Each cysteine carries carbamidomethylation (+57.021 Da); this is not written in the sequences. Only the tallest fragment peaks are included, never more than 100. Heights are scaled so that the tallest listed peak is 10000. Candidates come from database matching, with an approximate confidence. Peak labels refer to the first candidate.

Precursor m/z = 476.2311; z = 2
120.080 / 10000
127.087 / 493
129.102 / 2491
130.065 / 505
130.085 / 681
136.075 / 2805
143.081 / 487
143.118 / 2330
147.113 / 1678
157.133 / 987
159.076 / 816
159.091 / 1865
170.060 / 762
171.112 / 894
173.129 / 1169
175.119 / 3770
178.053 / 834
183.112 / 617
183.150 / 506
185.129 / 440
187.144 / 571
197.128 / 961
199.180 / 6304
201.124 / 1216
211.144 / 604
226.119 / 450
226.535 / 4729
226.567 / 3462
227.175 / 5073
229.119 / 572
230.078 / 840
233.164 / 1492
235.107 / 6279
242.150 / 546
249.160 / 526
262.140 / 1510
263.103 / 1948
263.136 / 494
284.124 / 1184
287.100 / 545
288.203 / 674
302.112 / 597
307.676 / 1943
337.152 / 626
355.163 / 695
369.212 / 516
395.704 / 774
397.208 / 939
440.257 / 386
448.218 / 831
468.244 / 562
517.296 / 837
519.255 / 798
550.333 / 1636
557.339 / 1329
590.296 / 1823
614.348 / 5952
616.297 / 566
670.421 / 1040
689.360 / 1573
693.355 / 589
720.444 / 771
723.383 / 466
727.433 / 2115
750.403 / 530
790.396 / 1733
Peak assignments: 147.113 is y1 +K, 262.140 is y2 +D, 448.218 is y3 +W, 519.255 is y4 +A, 590.296 is y5 +A, 689.360 is y6 +V, 263.103 is b2 +DF, 129.102 is y1-H2O, 130.085 is y1-NH3, 235.107 is a2, 242.150 is internal-VAA, 120.080 is imm(F), 159.091 is imm(W)
ID: DFVAAWDK
Certainty: 99%
Theoretical neutral mass: 950.4498 Da
Error: -2.2 ppm
Explained intensity: 31%
Backbone bonds with an ion: 6 of 7
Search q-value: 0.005

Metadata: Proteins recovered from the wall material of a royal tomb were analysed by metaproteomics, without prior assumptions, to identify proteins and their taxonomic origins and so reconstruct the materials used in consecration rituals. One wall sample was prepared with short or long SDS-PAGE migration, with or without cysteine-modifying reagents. Recorded for this sample: material: tomb wall material. Protease used: trypsin. MS used: Orbitrap Exploris 480.